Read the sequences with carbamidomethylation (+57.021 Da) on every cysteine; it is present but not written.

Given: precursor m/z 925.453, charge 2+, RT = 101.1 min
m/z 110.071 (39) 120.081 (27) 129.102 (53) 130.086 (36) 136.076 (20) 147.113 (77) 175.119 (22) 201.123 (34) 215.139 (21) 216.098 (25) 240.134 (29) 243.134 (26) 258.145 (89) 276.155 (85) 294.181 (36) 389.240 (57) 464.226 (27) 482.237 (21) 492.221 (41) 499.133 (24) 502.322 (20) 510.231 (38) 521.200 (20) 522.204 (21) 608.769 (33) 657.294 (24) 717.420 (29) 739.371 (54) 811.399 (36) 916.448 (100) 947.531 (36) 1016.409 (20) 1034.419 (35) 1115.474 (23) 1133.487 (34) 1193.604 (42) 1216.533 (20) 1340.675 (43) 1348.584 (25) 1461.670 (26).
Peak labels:
  147.113 y1 +K
  276.155 y2 +E
  389.240 y3 +I
  502.322 y4 +L
  717.420 y6 +TN
  1193.604 y10
  1340.675 y11 +F
  739.371 y12^2+ +H
  811.399 y14^2+ +GS
  510.231 b5
  657.294 b6 +F
  1034.419 b9 +DDF
  1133.487 b10 +V
  1348.584 b12 +TN
  1461.670 b13 +L
  129.102 y1-H2O
  130.086 y1-NH3
  492.221 b5-H2O
  1016.409 b9-H2O
  1115.474 b10-H2O
  1216.533 b11-H2O
  608.769 b11-H2O^2+
  201.123 a2
  258.145 a3
  482.237 a5
  916.448 p-H2O^2+
  215.139 internal IE-CO
  216.098 internal TN
  243.134 internal IE
  110.071 imm(H)
  120.081 imm(F)
Match: EVGSHFDDFVTNLIEK - 0.99
Modified residues: none; Chemical formula: C83H124N20O28; Monoisotopic mass: 1848.8894 Da; Explained intensity: 84%; Bond coverage: 10 of 15; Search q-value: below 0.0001; Species: Homo sapiens; Measured neutral mass: 1848.891 Da

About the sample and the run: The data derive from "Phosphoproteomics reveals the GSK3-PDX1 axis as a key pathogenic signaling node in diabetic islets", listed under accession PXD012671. Organisms in this study: Homo sapiens and Mus musculus. The sample: material: pancreatic islets. The protease here was trypsin. The instrument was Q Exactive, and the fragmentation method was HCD.